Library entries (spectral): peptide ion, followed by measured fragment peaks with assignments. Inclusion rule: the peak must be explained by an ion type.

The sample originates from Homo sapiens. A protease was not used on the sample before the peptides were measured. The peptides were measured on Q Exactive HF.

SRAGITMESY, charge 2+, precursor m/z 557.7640
84.045	250	Imm-E-H2O
86.097	592	Imm-L/I
102.056	150	Imm-E
104.053	105	Imm-M
136.076	884	Imm-Y
182.082	779	y1
269.114	556	y2
485.280	149	b5
586.332	121	b6
717.370	147	b7
818.418	249	a8
846.414	999	b8
Certainty: 99%

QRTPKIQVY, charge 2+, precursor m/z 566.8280
84.045	124	Imm-Q-NH3
84.081	238	Imm-K-NH3
86.097	643	Imm-L/I
101.071	136	a1
136.076	218	Imm-Y
182.081	126	y1
281.150	75	y2
285.167	55	b2
386.215	70	b3
391.197	82	y3-H2O
426.755	115	b7++
483.266	92	b4
557.823	54	prec-H2O++
611.361	189	b5
696.452	127	a6
706.436	327	b6-H2O
724.450	246	b6
852.506	141	b7
923.578	588	a8
933.562	208	b8-H2O
934.551	69	b8-NH3
951.573	205	b8
1132.645	999	prec
Certainty: 99%

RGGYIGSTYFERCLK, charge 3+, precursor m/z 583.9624
129.103	646	y1-H2O
130.087	147	y1-NH3
136.076	882	Imm-Y
147.114	127	y1
274.153	66	b5++
434.217	622	b4
519.308	172	y4
547.301	132	b5
604.322	722	b6
745.846	125	b13++
792.401	476	b8
795.425	999	y6
958.480	835	y7
1575.786	308	y14-H2O
Certainty: 99%